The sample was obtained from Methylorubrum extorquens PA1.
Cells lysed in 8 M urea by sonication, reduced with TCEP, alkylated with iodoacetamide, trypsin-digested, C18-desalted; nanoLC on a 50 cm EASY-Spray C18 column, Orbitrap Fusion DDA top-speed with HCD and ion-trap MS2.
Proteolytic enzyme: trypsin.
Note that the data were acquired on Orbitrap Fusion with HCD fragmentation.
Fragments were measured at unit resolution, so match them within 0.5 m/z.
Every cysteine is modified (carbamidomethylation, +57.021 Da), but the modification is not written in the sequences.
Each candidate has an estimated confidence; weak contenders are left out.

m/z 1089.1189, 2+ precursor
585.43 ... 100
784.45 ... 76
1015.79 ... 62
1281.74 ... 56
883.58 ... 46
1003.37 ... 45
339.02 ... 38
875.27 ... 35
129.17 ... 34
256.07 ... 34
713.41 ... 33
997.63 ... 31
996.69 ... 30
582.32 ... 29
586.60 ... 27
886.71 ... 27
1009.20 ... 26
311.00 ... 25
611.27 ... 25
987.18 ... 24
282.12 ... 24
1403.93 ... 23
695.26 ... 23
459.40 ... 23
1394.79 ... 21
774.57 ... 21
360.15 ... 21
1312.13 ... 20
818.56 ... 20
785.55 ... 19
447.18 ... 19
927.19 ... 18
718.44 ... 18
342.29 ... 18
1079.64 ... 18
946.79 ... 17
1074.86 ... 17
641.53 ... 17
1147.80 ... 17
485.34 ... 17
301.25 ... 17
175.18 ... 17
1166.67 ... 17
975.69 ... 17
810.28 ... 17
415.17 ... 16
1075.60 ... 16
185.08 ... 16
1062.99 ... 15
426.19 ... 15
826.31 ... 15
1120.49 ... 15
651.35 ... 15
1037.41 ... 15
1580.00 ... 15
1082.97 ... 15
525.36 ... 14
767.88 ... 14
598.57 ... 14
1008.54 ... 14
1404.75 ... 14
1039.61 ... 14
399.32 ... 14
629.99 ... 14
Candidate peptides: {"ALALTQGQIDGLLVAQPELAR": 0.50, "AIALTQGQIDGLLVAQPELAR": 0.50}
The sequence fits with Ile and with Leu.
Ion assignments (top candidate): 175.18 y1, 185.08 b2, 256.07 b3, 342.29 y3-17, 585.43 y5, 586.60 y5 isotope, 641.53 y12^2+, 713.41 y6, 784.45 y7, 785.55 y7 isotope, 883.58 y8, 996.69 y9, 1166.67 y11, 1281.74 y12, 1394.79 y13, 1580.00 y15